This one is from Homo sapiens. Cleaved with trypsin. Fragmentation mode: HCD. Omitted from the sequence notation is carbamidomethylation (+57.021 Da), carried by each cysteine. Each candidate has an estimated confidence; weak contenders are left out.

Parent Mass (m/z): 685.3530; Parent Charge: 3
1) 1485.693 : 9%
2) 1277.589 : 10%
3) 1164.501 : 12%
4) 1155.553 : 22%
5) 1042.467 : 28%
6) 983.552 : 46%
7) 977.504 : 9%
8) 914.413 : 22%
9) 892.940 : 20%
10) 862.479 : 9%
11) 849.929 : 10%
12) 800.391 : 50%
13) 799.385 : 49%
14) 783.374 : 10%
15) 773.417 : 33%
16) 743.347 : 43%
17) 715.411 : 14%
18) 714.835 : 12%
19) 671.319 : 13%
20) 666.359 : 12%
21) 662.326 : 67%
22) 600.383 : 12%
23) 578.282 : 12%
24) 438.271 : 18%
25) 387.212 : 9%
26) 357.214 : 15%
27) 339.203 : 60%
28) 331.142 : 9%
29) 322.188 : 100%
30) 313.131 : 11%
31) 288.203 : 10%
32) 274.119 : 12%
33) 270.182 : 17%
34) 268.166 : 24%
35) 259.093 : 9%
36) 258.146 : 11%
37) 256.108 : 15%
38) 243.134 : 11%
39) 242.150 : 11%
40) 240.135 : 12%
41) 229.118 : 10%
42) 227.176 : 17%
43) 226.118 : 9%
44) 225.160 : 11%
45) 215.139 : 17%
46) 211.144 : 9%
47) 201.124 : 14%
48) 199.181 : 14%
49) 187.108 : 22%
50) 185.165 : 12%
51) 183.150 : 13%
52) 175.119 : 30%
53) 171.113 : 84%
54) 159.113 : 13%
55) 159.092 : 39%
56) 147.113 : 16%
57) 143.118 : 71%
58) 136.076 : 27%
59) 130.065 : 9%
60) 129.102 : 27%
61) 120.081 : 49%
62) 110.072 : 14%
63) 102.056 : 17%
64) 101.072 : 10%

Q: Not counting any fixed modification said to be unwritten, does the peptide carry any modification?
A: No modification to report.

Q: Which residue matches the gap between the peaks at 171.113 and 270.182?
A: A difference of 99.069 is observed; it matches valine (V), residue mass 99.068.

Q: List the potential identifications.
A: AVVSVLGSWLQDHPQDFR - near certain, 99%

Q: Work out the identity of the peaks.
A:
- 175.119: y1
- 322.188: y2
- 662.326: y5
- 799.385: y6
- 914.413: y7
- 1042.467: y8
- 1155.553: y9
- 578.282: y9^2
- 671.319: y10^2
- 714.835: y11^2
- 1485.693: y12
- 743.347: y12^2
- 892.940: y15^2
- 171.113: b2
- 270.182: b3
- 357.214: b4
- 339.203: b4-H2O
- 438.271: b5-H2O
- 143.118: a2
- 159.113: internal VS-CO
- 187.108: internal VS
- 226.118: internal PQ
- 240.135: internal LGS-H2O
- 242.150: internal LQ
- 256.108: internal SW-H2O
- 258.146: internal LGS
- 274.119: internal SW
- 313.131: internal GSW-H2O
- 331.142: internal GSW
- 101.072: Q immonium
- 110.072: H immonium
- 120.081: F immonium
- 159.092: W immonium
- 800.391: y6 iso1